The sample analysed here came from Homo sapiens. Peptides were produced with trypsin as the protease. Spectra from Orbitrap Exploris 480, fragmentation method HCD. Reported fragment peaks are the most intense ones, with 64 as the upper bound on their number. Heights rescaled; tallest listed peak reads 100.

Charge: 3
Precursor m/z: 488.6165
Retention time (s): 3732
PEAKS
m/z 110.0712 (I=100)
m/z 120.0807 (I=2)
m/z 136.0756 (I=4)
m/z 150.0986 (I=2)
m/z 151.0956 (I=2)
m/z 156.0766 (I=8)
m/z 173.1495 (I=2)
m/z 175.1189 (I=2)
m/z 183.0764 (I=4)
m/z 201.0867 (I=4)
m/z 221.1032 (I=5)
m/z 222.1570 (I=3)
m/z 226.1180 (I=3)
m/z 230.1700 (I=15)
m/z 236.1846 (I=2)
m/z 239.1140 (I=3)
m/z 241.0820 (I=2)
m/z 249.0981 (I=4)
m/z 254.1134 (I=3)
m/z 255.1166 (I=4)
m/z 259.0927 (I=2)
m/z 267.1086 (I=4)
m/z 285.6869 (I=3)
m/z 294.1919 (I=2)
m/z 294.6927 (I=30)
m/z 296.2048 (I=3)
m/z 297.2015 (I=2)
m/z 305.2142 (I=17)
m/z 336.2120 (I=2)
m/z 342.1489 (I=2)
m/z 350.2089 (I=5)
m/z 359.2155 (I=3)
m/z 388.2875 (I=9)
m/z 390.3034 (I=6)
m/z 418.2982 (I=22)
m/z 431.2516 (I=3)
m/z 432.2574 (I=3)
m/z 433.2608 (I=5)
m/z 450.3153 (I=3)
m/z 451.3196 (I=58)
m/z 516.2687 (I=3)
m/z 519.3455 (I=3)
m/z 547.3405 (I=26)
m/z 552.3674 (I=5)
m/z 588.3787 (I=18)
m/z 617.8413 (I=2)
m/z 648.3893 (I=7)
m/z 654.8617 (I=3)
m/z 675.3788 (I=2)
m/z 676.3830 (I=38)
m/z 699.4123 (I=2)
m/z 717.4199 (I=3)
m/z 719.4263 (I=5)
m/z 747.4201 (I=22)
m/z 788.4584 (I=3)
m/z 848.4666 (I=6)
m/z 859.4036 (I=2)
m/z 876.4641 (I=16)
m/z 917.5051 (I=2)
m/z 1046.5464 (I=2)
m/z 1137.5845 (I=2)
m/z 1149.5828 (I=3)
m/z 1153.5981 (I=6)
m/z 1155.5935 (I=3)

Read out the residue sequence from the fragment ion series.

Converting the precursor at m/z 488.6165 (3+) to neutral mass gives 1462.828 Da.

Stepping through the y ions from the C-terminus, beginning from water plus a proton (19.018):
y1 451.3196: +432.3018 = K(+304.21)
y2 588.3787: +137.0591 = H
y3 717.4199: +129.0412 = E
y4 788.4584: +71.0385 = A
y5 917.5051: +129.0467 = E
y6 1046.5464: +129.0413 = E
Spacing between the final y ion and MH+: 417.29 = L/I with the terminal +304.21

The b series is read from the N-terminus and starts from a proton (1.007):
b1 418.2982: +417.2909 = L/I with the terminal +304.21
b2 547.3405: +129.0423 = E
b3 676.3830: +129.0425 = E
b4 747.4201: +71.0371 = A
b5 876.4641: +129.0440 = E
Beyond the last b ion, up to the whole peptide (MH+, less water): 569.36 = a gap that could be H + K(+304.21)

The peptide that matches is (tmtpro)-LEEAEHK(tmtpro), with a calculated mass of 1462.828 Da. Telling L from I takes more than these masses.

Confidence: firm
Matched peaks:
ion	m/z
H immonium	110.07
y1	451.32
b3	676.38
y2(2+)	294.69
b2	547.34
b4	747.42
b1	418.30
y2	588.38
whole tag	305.21
b5	876.46
a3	648.39
a1	390.30
a5	848.47
a4	719.43
y3-18(2+)	350.21
internal EH	267.11
internal EA	201.09
internal EH-18	249.10
internal EA-18	183.08
y3(2+)	359.22
y3	717.42
a2	519.35
y4	788.46
internal EH-28	239.11
y3-18	699.41
internal EE-18	241.08
y5	917.51
y6	1046.55
internal EE	259.09